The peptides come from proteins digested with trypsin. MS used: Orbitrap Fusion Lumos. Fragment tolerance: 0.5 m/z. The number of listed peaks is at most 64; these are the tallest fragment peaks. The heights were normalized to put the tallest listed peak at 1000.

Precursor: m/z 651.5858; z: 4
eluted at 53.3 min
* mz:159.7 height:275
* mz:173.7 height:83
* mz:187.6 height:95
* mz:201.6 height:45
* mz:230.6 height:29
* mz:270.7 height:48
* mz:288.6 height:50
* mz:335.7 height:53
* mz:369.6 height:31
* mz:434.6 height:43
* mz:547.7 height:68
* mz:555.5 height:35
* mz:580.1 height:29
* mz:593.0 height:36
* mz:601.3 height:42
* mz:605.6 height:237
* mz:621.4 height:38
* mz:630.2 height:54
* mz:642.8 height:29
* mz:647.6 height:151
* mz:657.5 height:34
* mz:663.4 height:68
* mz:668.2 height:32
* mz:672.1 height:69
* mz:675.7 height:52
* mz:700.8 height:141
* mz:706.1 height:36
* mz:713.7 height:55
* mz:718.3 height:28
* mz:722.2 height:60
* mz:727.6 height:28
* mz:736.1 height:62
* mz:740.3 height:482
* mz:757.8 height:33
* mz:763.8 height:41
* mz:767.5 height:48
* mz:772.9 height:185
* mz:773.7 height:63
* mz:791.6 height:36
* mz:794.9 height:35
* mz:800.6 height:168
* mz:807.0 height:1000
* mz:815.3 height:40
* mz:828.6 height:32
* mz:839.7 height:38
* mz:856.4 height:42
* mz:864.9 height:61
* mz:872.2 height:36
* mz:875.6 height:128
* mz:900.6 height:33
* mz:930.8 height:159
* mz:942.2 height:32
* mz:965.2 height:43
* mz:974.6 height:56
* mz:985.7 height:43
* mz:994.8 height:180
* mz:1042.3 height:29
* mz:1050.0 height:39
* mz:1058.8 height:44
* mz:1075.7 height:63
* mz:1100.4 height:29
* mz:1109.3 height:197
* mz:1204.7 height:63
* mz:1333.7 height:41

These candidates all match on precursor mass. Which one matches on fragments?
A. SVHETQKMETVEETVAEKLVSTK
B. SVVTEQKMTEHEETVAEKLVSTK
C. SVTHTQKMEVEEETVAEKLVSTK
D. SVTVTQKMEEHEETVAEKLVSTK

The answer is D, SVTVTQKMEEHEETVAEKLVSTK.

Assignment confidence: very strong, 99%
What each peak is:
ion	m/z
y6	675.7
y9 +VAE	974.6
y10 +T	1075.7
y11 +E	1204.7
y12 +E	1333.7
y13^2 +H	736.1
y14^2 +E	800.6
y16^2 +ME	930.8
y17^2 +K	994.8
y19^2 +TQ	1109.3
y20^3 +V	772.9
b12^2	700.8
b16^2	900.6
b17^2 +E	965.2
y8 or b8	875.6